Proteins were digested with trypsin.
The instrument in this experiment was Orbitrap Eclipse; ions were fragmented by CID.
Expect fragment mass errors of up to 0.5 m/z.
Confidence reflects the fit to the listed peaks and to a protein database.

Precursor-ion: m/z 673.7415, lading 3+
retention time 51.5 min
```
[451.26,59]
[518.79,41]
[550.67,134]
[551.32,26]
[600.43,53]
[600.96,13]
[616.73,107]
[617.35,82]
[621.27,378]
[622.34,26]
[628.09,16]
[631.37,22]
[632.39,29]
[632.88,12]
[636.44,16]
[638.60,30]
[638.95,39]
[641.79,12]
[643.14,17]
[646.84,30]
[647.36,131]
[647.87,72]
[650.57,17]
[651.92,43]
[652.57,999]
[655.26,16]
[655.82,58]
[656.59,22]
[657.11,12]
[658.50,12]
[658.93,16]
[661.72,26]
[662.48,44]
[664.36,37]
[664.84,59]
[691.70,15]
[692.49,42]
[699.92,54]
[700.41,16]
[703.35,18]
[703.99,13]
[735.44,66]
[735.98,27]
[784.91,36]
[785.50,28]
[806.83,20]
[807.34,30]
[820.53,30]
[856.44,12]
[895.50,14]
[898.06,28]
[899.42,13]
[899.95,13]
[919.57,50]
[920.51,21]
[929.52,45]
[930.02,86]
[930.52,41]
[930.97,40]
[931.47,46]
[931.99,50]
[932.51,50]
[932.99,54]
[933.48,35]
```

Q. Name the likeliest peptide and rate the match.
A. (tmtpro)-K(tmtpro)M(ox)TDVQAAVK(tmtpro), 99%

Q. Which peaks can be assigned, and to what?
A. y(1) (451.26), y(3) (621.27), y(4) (692.49), y(5) (820.53), y(6) (919.57), b(4)++ (550.67), b(6)++ (664.36), b(7)++ (699.92), b(8)++ (735.44), b(9)++ (784.91), y(3) isotope (622.34), y(6) isotope (920.51)

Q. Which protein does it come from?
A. Nucleoside ABC transporter, periplasmic nucleoside-binding protein (KY5_5018, A0A291QET9), residues 324 to 333.

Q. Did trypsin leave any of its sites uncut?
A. 1 altogether: after K1.

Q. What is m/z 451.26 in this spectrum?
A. You are looking at y(1) at m/z 451.26, which corresponds to the last residue (K), charge 1+.